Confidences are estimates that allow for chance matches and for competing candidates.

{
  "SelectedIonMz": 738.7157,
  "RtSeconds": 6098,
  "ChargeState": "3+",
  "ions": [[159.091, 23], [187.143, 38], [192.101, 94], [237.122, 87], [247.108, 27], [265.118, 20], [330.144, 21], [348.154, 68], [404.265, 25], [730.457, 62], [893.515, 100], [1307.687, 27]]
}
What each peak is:
404.265,y3
730.457,y6
893.515,y7
1307.687,y11
265.118,b2
247.108,b2-H2O
348.154,b3-H2O
237.122,a2
159.091,W immonium
Sequence: YTTIQNWSNNVYNLVTKR
Match confidence: good
Could also be: none found
Elemental formula: C99H152N28O30; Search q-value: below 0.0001; Precursor neutral mass: 2213.125 Da

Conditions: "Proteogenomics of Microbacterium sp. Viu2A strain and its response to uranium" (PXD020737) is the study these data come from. This sample is of Microbacterium sp. origin. Conditions of this sample: strain: Viu2A. Proteins were subjected to digestion with trypsin. Measurements were performed with Q Exactive HF as the instrument.